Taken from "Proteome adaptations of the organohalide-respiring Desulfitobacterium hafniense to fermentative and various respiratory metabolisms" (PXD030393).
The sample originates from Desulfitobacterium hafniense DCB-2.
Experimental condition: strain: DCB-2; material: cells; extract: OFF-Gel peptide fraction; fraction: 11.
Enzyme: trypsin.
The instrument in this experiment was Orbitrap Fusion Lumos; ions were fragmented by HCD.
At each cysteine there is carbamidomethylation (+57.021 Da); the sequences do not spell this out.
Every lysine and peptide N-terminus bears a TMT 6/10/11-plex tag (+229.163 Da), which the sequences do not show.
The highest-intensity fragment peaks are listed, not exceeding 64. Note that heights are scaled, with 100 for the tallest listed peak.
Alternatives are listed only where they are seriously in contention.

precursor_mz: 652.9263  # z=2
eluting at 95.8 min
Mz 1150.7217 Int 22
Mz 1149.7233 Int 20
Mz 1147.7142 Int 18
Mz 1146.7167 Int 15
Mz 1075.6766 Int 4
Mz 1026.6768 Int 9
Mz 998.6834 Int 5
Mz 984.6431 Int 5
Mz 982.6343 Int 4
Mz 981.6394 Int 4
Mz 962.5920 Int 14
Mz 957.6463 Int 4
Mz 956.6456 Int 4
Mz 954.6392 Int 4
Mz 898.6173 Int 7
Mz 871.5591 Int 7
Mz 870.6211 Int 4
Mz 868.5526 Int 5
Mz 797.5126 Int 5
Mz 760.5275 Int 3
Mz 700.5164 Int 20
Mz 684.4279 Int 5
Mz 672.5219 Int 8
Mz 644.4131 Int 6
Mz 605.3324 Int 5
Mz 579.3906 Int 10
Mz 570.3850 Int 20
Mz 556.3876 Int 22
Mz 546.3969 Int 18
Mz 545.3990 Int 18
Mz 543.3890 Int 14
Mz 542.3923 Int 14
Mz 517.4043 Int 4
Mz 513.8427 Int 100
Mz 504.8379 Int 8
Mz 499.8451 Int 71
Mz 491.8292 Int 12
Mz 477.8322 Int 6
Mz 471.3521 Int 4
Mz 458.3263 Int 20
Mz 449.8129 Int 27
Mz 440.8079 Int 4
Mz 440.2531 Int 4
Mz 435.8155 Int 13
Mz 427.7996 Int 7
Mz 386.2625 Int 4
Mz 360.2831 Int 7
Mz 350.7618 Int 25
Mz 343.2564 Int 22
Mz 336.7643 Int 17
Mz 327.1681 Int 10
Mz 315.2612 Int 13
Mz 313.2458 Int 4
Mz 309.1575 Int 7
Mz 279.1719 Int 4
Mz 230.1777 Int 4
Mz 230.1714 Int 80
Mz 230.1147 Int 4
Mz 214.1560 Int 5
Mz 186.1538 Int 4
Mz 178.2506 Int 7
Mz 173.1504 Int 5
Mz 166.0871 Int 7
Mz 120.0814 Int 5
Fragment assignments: 166.0871 = y1, 279.1719 = y2, 605.3324 = y5, 962.5920 = y6, 343.2564 = b1, 700.5164 = b2, 898.6173 = b4, 449.8129 = b4++, 1026.6768 = b5, 513.8427 = b5++, 570.3850 = b6++, 440.8079 = b4-H2O++, 504.8379 = b5-H2O++, 315.2612 = a1, 672.5219 = a2, 870.6211 = a4, 998.6834 = a5, 644.4131 = prec-NH3++, 309.1575 = internal PTQ-H2O, 327.1681 = internal PTQ, 440.2531 = internal PTQI, 684.4279 = internal KPTQ, 120.0814 = imm(F), 230.1714 = intact tag
Putative peptide: LKPTQIF
Assignment confidence: fairly high, 90%
Mods: only the fixed ones
Precursor error: +8.5 ppm
Taxon: Desulfitobacterium hafniense
Order not fixed by the main ion series: P3-T4